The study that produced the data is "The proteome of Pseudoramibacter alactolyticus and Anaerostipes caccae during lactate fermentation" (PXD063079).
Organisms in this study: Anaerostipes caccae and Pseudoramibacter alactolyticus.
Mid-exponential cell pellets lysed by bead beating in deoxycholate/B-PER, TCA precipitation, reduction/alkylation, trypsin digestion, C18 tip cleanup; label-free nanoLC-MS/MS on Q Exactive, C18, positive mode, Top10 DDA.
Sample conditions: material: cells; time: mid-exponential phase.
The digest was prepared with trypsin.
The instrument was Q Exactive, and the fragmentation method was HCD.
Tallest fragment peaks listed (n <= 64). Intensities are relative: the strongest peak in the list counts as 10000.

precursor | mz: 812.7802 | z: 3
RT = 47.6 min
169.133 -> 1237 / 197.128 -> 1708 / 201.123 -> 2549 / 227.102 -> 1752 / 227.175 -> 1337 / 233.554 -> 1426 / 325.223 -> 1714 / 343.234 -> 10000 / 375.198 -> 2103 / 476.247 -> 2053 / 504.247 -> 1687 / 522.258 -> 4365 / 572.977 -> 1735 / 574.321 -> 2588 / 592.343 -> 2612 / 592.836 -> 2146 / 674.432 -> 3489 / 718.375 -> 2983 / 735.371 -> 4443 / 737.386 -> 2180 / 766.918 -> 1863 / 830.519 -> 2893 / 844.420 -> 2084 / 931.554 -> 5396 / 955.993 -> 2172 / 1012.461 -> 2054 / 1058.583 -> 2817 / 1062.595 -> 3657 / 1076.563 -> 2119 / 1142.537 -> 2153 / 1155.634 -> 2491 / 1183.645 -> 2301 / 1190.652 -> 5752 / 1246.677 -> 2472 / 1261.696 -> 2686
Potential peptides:
1) KYETPVKETVAGAMTGVFAIPVK, 90%
Modifications: none
Chemical formula: C112H182N26O32S
Matched intensity: 56%
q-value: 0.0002
Protein match: Tail sheath protein subtilisin-like domain-containing protein (ANACAC_00611, B0MAN6)
Position in protein: 19-41
Species: Anaerostipes caccae
Order taken from the database: K1-T4, P5-V6, K7-T9, G12-A13, G16-V17, F18-I20, P21-K23
What each peak is: 343.234 -> y(3); 1190.652 -> y(12); 931.554 -> y(9); 522.258 -> b(4); 1062.595 -> y(10); 674.432 -> y(6); 718.375 -> b(6); 830.519 -> y(8); 1261.696 -> y(13); 201.123 -> int(TV); 1246.677 -> b(11); 1076.563 -> b(9); 325.223 -> y(3)-18; 197.128 -> int(PV); 504.247 -> b(4)-18; 169.133 -> int(PV-28)